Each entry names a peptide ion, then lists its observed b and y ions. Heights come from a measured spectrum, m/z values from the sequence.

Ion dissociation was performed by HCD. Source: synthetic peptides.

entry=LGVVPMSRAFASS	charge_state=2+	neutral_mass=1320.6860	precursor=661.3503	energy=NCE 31
# Peak m/z, Relative intensity, Ion
171.1128, 5, b2
193.0819, 4, y2
270.1812, 58, b3
369.2496, 8, b4
477.2291, 18, y9++
526.7633, 3, y10++
725.3577, 3, y7
856.3982, 4, y8
953.4509, 100, y9
1052.5193, 7, y10
1058.5815, 1, b10
1129.6187, 2, b11
1208.6093, 2, y12

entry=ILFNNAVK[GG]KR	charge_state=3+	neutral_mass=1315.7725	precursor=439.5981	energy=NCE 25
# Peak m/z, Relative intensity, Ion
175.1190, 1, y1
227.1754, 7, b2
303.2139, 1, y2
415.2538, 3, y6++
472.2752, 10, y7++
545.3518, 4, y3
545.8094, 100, y8++
602.3515, 52, y9++
644.4202, 4, y4
715.4573, 2, y5
829.5002, 3, y6
943.5432, 1, y7

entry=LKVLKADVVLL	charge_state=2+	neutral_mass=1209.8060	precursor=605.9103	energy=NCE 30
# Peak m/z, Relative intensity, Ion
132.1019, 16, y1
242.1863, 31, b2
245.1860, 81, y2
341.2547, 20, b3
344.2544, 2, y3
384.7525, 4, b7++
434.2867, 17, b8++
454.3388, 17, b4
483.8210, 34, b9++
540.3630, 19, b10++
549.3683, 5, y10++
582.4337, 6, b5
653.4709, 5, b6
757.4818, 6, y7
768.4978, 6, b7
867.5662, 33, b8
870.5659, 8, y8
966.6346, 100, b9
969.6343, 19, y9
1079.7188, 15, b10

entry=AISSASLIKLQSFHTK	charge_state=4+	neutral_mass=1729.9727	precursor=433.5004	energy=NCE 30
# Peak m/z, Relative intensity, Ion
147.1128, 19, y1
185.1284, 42, b2
207.1115, 5, y5+++
248.1605, 30, y2
272.1605, 12, b3
359.1925, 4, b4
385.2194, 17, y3
494.7823, 42, y8++
495.2804, 15, b14+++
532.2878, 4, y4
551.3244, 46, y9++
607.8664, 30, y10++
619.3198, 22, y5
651.3824, 100, y11++
686.9010, 84, y12++
730.4170, 11, y13++
747.3784, 27, y6
773.9330, 4, y14++
860.4625, 63, y7
988.5574, 41, y8
1101.6415, 11, y9